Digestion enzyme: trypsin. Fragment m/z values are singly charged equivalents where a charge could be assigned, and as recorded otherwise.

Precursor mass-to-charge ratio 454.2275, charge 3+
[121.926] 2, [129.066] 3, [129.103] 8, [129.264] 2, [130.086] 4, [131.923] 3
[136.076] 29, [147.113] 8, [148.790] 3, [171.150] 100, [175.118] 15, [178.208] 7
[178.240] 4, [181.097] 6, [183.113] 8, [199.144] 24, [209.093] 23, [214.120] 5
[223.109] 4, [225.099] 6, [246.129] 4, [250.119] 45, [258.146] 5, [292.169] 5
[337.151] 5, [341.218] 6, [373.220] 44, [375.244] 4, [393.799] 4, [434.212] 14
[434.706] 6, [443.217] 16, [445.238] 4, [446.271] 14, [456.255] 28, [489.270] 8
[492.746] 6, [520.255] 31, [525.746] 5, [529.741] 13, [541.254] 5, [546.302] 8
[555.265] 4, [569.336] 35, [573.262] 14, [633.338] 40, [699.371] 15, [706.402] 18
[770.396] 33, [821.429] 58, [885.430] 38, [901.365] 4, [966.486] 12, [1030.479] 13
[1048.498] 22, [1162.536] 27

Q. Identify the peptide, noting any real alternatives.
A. {"VVNYN[Deamidated]HLM[Oxidation]PTR": "high"}

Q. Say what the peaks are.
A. 136.076 (immonium Y) | 171.150 (a2+) | 175.118 (y1+) | 199.144 (b2+) | 214.120 (int. VN) | 373.220 (y3+) | 434.212 (y7-H2O++) | 434.706 (y7-NH3++) | 443.217 (y7++) | 456.255 (y4-CH4SO+) | 520.255 (y4+) | 573.262 (b5-H2O+) | 633.338 (y5+) | 706.402 (y6-CH4SO+) | 770.396 (y6+) | 821.429 (y7-CH4SO+) | 885.430 (y7+) | 1030.479 (y8-H2O+) | 1048.498 (y8+) | 1162.536 (y9+)

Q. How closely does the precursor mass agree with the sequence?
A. The theoretical value, m/z 454.2275, yields a relative error of +0.1 ppm.

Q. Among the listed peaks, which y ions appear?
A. y1, y3, y4, y5, y6, y7, y8 and y9.

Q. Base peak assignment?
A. m/z 171.150: a2+, the first 2 residues (VV), charge 1+, minus CO.

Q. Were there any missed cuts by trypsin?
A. Count: 0.